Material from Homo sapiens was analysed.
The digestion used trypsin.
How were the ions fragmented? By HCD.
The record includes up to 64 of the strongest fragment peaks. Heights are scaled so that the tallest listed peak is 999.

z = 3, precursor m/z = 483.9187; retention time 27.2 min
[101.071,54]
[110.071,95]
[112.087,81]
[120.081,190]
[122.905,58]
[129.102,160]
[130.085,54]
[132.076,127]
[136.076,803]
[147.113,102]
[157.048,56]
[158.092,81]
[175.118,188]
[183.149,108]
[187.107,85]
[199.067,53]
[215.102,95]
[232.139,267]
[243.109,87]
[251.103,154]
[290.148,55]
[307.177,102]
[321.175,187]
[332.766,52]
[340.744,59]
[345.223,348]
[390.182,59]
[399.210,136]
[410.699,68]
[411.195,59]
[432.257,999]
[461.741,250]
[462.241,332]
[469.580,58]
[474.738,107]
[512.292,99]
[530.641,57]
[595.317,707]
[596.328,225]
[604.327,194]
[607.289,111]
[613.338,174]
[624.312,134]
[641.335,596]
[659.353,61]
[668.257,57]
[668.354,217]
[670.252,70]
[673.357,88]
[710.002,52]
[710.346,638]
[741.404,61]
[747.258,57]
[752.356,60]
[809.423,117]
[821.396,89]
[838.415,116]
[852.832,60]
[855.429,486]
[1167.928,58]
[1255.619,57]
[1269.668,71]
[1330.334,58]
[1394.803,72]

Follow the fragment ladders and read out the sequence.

With a charge of 3+, the precursor at m/z 483.9187 amounts to 1448.734 Da as a neutral molecule.

Starting from water plus a proton (19.018), the y series reads from the C-terminus:
y1 175.118: +156.100 = R
y2 232.139: +57.021 = G
y3 345.223: +113.084 = L/I
y4 432.257: +87.034 = S
y5 595.317: +163.060 = Y
y6 710.346: +115.029 = D
y7 809.423: +99.077 = V
The whole peptide (MH+) lies 640.32 above the last y ion, matching a gap, not read here

With a proton (1.007) as the starting point, the b ladder from the N-terminus reads:
b2 243.109: +242.102 = a gap consistent with N + Q
b3 399.210: +156.101 = R
b4 512.292: +113.082 = L/I
b5 641.335: +129.043 = E
b7 855.429: +214.094 = a gap consistent with D + V

Sequence with mass gaps: [242.102 Da]RLEVDYSLGR. Each L may be isoleucine.

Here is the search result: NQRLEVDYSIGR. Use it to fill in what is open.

The gap of 242.102 is NQ, calculated 242.102.
Whole peptide: calculated 1448.737 Da, measured 1448.734.

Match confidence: 0.99
Fragment ions:
| m/z | ion |
|---|---|
| 101.071 | Imm-Q |
| 112.087 | Imm-R-NH3 |
| 136.076 | Imm-Y |
| 158.092 | y_1-NH3 |
| 175.118 | y_1 |
| 187.107 | internal-VD-CO |
| 215.102 | internal-VD |
| 232.139 | y_2 |
| 243.109 | b_2 |
| 251.103 | internal-YS |
| 321.175 | b_5++ |
| 345.223 | y_3 |
| 399.210 | b_3 |
| 432.257 | y_4 |
| 512.292 | b_4 |
| 595.317 | y_5 |
| 604.327 | y_10++ |
| 613.338 | a_5 |
| 624.312 | b_5-NH3 |
| 641.335 | b_5 |
| 659.353 | y_11-H2O++ |
| 668.354 | y_11++ |
| 710.346 | y_6 |
| 809.423 | y_7 |
| 838.415 | b_7-NH3 |
| 855.429 | b_7 |